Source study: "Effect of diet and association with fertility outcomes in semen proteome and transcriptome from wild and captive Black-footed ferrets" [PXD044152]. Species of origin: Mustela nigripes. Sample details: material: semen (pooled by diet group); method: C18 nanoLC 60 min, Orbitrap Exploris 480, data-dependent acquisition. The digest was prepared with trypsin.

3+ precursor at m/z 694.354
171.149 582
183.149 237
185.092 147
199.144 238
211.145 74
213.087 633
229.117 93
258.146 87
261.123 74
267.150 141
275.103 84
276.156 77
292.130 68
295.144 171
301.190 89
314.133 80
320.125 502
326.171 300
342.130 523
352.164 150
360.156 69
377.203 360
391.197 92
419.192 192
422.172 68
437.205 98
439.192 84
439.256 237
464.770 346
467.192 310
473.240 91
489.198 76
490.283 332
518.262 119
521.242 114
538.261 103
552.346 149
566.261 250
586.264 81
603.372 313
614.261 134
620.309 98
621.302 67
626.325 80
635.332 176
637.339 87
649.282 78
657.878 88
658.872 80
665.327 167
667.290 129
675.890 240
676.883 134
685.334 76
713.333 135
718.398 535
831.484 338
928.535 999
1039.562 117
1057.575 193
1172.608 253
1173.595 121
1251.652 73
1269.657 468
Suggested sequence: VVDGFFFPDEPLDLLTEK (0.99)
Chemical formula: C99H145N19O30 | Calculated mass: 2080.0405 Da | Share of listed intensity explained: 78% | Backbone bonds with an ion: 13 of 17 | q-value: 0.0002 | Residues whose order the peaks leave open: D3-F5, E17-K18
Ion assignments:
m/z 171.15: a2
m/z 183.15: int. PL-CO
m/z 185.09: int. PD-CO
m/z 199.14: b2
m/z 211.15: int. PL
m/z 213.09: int. PD
m/z 229.12: int. LD
m/z 258.15: y2-H2O
m/z 267.15: int. FF-CO
m/z 276.16: y2
m/z 295.14: int. FF
m/z 320.13: int. DGF
m/z 326.17: int. PLD
m/z 342.13: int. PDE
m/z 352.16: int. GFF
m/z 360.16: int. FPD
m/z 377.20: y3
m/z 419.19: int. VDGF
m/z 439.26: int. PLDL
m/z 464.77: y8^2+
m/z 467.19: int. DGFF
m/z 489.20: int. FPDE
m/z 490.28: y4
m/z 518.26: b5
m/z 603.37: y5
m/z 626.33: y11-H2O^2+
m/z 635.33: y11^2+
m/z 637.34: a6
m/z 665.33: b6
m/z 667.29: int. PDEPLD
m/z 718.40: y6
m/z 831.48: y7
m/z 928.54: y8
m/z 1039.56: y9-H2O
m/z 1057.58: y9
m/z 1172.61: y10
m/z 1251.65: y11-H2O
m/z 1269.66: y11